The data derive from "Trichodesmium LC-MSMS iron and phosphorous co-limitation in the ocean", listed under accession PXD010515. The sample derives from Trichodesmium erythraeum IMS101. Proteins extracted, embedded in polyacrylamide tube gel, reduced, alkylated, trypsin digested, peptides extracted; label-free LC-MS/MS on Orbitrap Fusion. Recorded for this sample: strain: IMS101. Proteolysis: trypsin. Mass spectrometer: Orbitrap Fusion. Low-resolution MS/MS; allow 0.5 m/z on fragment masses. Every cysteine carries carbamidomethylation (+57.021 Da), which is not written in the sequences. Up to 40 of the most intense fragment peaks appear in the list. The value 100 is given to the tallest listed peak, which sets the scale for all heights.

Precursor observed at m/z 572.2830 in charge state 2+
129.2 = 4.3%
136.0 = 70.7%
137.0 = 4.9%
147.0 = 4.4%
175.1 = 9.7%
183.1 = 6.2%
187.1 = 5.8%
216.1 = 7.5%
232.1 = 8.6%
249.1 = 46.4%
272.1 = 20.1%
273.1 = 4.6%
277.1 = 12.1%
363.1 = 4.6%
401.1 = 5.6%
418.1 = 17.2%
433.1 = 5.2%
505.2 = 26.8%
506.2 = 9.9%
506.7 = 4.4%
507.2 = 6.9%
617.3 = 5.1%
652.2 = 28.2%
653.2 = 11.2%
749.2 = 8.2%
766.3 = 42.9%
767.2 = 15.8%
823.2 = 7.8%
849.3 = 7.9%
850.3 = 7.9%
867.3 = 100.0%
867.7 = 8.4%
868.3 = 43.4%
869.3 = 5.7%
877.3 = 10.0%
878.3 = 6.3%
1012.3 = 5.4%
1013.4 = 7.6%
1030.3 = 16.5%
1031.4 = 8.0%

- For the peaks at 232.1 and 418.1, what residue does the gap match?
  That is a gap of 186.0, so it matches tryptophan (W) (residue mass 186.1).

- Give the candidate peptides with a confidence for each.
  LYTNFSWGR
Probability correct: 99%

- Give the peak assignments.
  175.1 [y1], 232.1 [y2], 418.1 [y3], 505.2 [y4], 652.2 [y5], 766.3 [y6], 867.3 [y7], 1030.3 [y8], 277.1 [b2], 401.1 [y3-NH3], 749.2 [y6-NH3], 849.3 [y7-H2O], 1012.3 [y8-H2O], 1013.4 [y8-NH3], 506.7 [y8-H2O++], 249.1 [a2], 136.0 [imm. Y], 506.2 [y4 M+1], 653.2 [y5 M+1], 767.2 [y6 M+1], 1031.4 [y8 M+1]